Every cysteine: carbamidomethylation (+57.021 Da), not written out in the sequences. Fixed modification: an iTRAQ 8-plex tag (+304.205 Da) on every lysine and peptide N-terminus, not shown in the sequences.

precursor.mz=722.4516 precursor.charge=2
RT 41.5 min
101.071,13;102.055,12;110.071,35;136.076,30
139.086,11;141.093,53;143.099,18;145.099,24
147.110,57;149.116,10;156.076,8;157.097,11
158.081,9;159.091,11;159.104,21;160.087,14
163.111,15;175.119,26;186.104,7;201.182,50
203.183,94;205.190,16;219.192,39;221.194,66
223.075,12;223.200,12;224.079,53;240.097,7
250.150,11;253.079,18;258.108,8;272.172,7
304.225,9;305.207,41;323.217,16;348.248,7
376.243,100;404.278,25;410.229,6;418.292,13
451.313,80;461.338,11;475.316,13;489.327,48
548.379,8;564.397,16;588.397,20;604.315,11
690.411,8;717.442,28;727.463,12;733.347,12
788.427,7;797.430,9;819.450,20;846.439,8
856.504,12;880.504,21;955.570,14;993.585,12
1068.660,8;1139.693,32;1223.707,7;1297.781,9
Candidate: AIVEYIK - 99%
Mods: only the fixed ones
Formula: C54[13C]14H114N14[15N]2O17
Cleavages seen: 6 of 6
Source protein: Lectin D (C7M84_017068, A0A423SL56)
Position in protein: 113-119
Species: Penaeus vannamei
Neutral mass: 1442.889 Da
Cleavage: one end was not made by the enzyme
Residues whose order the peaks leave open: none
Peak labels: 451.313 = y1 | 564.397 = y2 | 727.463 = y3 | 856.504 = y4 | 955.570 = y5 | 1068.660 = y6 | 376.243 = b1 | 489.327 = b2 | 588.397 = b3 | 717.442 = b4 | 880.504 = b5 | 993.585 = b6 | 348.248 = a1 | 461.338 = a2 | 102.055 = imm E | 136.076 = imm Y

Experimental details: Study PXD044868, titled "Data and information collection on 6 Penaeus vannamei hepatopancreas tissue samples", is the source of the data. Taxonomy: Penaeus vannamei. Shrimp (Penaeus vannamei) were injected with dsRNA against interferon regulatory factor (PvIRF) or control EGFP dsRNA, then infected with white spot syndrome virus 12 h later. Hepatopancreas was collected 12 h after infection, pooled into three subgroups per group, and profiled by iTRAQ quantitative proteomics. Conditions of this sample: material: hepatopancreas; treatment: white spot syndrome virus infection; time: 12 h post infection. Enzyme used for proteolysis: trypsin. The measurements were made on Q Exactive HF.